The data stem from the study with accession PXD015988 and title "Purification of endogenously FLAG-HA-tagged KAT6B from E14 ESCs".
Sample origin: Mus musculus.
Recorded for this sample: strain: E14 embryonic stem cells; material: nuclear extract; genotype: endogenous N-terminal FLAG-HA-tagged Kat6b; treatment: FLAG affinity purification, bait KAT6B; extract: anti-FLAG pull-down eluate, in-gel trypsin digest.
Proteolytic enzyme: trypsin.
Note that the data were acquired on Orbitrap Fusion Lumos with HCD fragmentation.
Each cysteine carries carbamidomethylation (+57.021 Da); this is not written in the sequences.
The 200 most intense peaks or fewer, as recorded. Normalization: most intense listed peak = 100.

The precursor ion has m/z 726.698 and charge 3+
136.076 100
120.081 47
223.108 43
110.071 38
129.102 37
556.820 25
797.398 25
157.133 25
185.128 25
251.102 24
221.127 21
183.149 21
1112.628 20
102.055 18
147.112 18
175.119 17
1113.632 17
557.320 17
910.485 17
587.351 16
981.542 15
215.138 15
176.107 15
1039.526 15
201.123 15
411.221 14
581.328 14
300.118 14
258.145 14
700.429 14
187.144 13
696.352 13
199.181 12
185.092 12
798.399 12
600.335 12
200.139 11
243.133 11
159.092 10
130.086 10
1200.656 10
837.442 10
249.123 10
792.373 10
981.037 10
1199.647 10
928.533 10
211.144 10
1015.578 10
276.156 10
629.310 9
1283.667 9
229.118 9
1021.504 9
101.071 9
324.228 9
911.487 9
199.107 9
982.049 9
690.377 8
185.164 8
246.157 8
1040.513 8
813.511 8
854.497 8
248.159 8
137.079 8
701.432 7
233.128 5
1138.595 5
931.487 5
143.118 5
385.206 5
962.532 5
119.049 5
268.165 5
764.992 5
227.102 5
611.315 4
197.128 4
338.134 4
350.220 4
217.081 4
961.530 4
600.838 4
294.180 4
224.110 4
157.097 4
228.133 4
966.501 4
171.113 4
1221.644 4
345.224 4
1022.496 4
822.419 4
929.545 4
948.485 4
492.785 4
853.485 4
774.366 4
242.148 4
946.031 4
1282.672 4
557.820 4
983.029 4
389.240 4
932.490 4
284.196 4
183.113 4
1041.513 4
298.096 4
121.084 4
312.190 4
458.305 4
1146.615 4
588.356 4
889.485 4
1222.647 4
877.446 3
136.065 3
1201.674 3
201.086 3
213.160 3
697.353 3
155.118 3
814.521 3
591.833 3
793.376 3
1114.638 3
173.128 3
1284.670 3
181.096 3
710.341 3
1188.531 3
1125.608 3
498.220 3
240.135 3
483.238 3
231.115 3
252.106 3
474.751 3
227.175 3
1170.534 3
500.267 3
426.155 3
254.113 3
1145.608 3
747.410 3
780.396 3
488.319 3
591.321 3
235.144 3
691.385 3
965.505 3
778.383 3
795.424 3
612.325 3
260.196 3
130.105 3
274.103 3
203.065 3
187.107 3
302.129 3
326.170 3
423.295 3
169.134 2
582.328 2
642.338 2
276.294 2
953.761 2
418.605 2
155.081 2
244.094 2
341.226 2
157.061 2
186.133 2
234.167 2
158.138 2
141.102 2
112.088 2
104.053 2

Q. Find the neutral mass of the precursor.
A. From (m/z − 1.00728) × 3 we get 2177.072 Da.

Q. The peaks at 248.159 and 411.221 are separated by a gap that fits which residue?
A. The two peaks differ by 163.062; this matches tyrosine (Y), residue mass 163.063.

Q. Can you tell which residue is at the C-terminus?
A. Lysine (K).

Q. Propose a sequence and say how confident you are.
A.
1. FTPTLTSEYVELTDGLYTK: 99%

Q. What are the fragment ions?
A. 102.055 is immonium E | 120.081 is immonium F | 121.084 is immonium F M+1 | 129.102 is y1-H2O | 130.086 is y1-NH3 | 130.105 is y1-H2O M+1 | 136.076 is immonium Y | 137.079 is immonium Y M+1 | 147.112 is y1 | 221.127 is a2 | 231.115 is b2-H2O | 248.159 is y2 | 249.123 is b2 | 274.103 is int TDG | 294.180 is int PTL-H2O | 312.190 is int PTL | 411.221 is y3 | 500.267 is int PTLTS | 581.328 is y5 | 582.328 is y5 M+1 | 629.310 is int PTLTSE | 696.352 is y6 | 697.353 is y6 M+1 | 797.398 is y7 | 798.399 is y7 M+1 | 910.485 is y8 | 911.487 is y8 M+1 | 1039.526 is y9 | 1138.595 is y10

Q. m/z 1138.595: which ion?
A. The peak at m/z 1138.595 belongs to y10, i.e. the last 10 residues (VELTDGLYTK), charge 1+.

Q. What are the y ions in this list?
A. y1, y2, y3, y5, y6, y7, y8, y9 and y10.

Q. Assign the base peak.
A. It is immonium Y at m/z 136.076: the immonium ion of tyrosine.

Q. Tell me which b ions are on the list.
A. b2.